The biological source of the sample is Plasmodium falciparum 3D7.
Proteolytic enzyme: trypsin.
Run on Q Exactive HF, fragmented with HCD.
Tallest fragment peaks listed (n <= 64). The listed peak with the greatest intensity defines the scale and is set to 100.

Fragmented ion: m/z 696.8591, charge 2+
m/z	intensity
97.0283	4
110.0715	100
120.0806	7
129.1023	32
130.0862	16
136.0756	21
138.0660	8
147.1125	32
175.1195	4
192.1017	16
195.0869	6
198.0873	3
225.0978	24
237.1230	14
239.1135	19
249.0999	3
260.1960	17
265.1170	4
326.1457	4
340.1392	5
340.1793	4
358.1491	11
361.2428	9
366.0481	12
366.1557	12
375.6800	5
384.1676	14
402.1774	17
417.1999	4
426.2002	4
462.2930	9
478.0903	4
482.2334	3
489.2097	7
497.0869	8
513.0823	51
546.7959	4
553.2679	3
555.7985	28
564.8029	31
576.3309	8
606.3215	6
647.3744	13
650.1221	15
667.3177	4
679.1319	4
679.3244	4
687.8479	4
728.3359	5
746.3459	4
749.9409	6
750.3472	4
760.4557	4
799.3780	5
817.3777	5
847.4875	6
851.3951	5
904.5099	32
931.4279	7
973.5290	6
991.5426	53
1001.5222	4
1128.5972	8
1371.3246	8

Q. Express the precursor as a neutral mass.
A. (m/z − 1.00728) × 2 = 1391.704 Da.

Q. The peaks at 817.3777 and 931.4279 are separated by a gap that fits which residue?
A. A gap of 114.0502 fits asparagine (N), residue mass 114.0429.

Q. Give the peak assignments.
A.
* 147.11 = y1
* 260.20 = y2
* 361.24 = y3
* 462.29 = y4
* 576.33 = y5
* 647.37 = y6
* 760.46 = y7
* 847.49 = y8
* 904.51 = y9
* 991.54 = y10
* 1128.60 = y11
* 564.80 = y11++
* 265.12 = b2
* 402.18 = b3
* 489.21 = b4
* 746.35 = b7
* 817.38 = b8
* 931.43 = b9
* 129.10 = y1-H2O
* 130.09 = y1-NH3
* 973.53 = y10-H2O
* 555.80 = y11-H2O++
* 606.32 = y12-H2O++
* 384.17 = b3-H2O
* 728.34 = b7-H2O
* 799.38 = b8-H2O
* 237.12 = a2
* 687.85 = precursor-H2O++
* 225.10 = int. HS
* 239.11 = int. TH
* 326.15 = int. THS
* 110.07 = immonium H
* 136.08 = immonium Y

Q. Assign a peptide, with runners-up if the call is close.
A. YTHSGSIANTTLK
Match confidence: 99%
Runners-up: none found

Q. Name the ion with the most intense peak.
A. The annotation at m/z 110.0715 is immonium H, which stands for the immonium ion of histidine.